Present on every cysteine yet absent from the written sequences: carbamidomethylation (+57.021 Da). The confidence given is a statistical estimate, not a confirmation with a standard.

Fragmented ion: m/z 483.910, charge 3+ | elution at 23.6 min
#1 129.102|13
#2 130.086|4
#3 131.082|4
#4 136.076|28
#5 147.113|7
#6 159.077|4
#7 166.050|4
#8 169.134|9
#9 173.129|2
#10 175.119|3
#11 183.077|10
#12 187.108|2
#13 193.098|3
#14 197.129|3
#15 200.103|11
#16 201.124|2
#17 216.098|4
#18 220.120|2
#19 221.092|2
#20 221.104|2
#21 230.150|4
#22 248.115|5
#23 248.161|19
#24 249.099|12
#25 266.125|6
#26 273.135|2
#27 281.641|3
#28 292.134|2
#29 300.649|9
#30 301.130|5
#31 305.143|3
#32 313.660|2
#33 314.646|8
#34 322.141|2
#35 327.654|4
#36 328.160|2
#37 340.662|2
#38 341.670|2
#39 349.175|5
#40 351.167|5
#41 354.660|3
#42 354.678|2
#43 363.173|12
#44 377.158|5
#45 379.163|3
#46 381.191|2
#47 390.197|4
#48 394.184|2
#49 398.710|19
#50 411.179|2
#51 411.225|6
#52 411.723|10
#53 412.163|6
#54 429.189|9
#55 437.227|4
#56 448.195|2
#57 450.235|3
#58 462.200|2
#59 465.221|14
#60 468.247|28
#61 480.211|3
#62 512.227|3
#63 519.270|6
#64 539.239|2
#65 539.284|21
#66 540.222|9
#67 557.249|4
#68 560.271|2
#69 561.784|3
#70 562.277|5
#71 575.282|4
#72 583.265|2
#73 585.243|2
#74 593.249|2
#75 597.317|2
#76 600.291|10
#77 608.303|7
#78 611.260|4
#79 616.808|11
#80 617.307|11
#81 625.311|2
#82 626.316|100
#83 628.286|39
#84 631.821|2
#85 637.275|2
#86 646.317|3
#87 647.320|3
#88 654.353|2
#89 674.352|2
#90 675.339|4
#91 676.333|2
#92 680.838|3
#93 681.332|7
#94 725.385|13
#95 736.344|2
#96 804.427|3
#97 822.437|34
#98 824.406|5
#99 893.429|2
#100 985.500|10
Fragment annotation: 147.113 y1, 248.161 y2, 411.225 y3, 468.247 y4, 539.284 y5, 626.316 y6, 313.660 y6++, 725.385 y7, 822.437 y8, 411.723 y8++, 985.500 y9, 561.784 y10++, 200.103 b2, 328.160 b3, 465.221 b4, 628.286 b5, 314.646 b5++, 363.173 b6++, 824.406 b7, 129.102 y1-H2O, 130.086 y1-NH3, 230.150 y2-H2O, 450.235 y4-H2O, 608.303 y6-H2O, 354.678 y7-NH3++, 804.427 y8-H2O, 616.808 y11-H2O++, 617.307 y11-NH3++, 680.838 y12-H2O++, 681.332 y12-NH3++, 183.077 b2-NH3, 448.195 b4-NH3, 611.260 b5-NH3, 354.660 b6-NH3++, 893.429 b8-H2O, 437.227 a4, 600.291 a5, 131.082 internal SA-CO, 159.077 internal SA, 169.134 internal PV-CO, 187.108 internal VS, 193.098 internal GY-CO, 197.129 internal PV, 216.098 internal SAG, 221.092 internal GY, 266.125 internal QH, 273.135 internal HY-CO, 301.130 internal HY, 322.141 internal GYT, 379.163 internal SAGY, 394.184 internal QQH, 429.189 internal QHY, 557.249 internal QQHY, 575.282 internal PVSAGY, 136.076 imm. Y
Candidates: {"AQQHYPVSAGYTK": 0.99}
Modifications: none
Calculated mass: 1448.7048 Da
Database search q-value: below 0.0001
Neutral mass: 1448.708 Da
Order not shown by the fragments: A1-Q2

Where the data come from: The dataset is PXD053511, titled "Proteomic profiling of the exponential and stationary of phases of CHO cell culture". Sampled organism(s): Cricetulus griseus. The sample: strain: CHO-K1GS (non-antibody producing); material: cell pellet; medium: CD FortiCHO with 4 mM L-glutamine; treatment: cycloheximide before harvest; dose: 100 µg/ml for 5 min; time: 96 h (exponential phase). Protein cleavage by trypsin. Acquisition: HCD on Orbitrap Eclipse.